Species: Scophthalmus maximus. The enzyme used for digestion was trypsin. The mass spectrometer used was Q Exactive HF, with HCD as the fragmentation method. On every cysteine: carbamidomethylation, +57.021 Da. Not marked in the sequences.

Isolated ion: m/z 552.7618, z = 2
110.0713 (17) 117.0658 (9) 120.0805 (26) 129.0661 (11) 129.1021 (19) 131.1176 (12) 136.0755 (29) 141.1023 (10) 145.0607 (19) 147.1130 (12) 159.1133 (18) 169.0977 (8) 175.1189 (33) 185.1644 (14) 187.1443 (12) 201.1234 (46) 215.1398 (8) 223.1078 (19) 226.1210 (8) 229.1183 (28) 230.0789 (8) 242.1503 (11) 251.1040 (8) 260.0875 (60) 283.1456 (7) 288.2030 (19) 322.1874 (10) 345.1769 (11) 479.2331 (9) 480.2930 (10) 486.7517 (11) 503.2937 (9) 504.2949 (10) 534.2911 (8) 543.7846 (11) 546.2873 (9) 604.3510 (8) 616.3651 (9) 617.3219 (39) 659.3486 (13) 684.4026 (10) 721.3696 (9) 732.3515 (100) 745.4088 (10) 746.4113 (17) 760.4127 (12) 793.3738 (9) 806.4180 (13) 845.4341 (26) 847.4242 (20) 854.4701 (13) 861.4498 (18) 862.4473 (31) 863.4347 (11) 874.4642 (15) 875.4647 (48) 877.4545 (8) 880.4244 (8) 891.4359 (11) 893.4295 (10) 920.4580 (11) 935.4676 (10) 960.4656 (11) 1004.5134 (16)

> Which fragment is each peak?
175.12 y(1)+ +R; 546.29 y(4)+ +ELE; 617.32 y(5)+ +A; 732.35 y(6)+ +D; 845.43 y(7)+ +I; 960.47 y(8)+ +D; 145.06 b(2)+ +SG; 260.09 b(3)+ +D; 117.07 a(2)+

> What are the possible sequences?
#1 SGDIDAELER | 99%

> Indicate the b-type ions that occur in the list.
b2 and b3.

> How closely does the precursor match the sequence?
The calculated m/z equals 552.7620; accordingly, the error equals -0.4 ppm.

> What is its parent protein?
Protein phosphatase 1, regulatory subunit 13 like (ppp1r13l, A0A8D3BES7), residues 531 to 540; the same sequence is also encoded elsewhere (other genes: 1).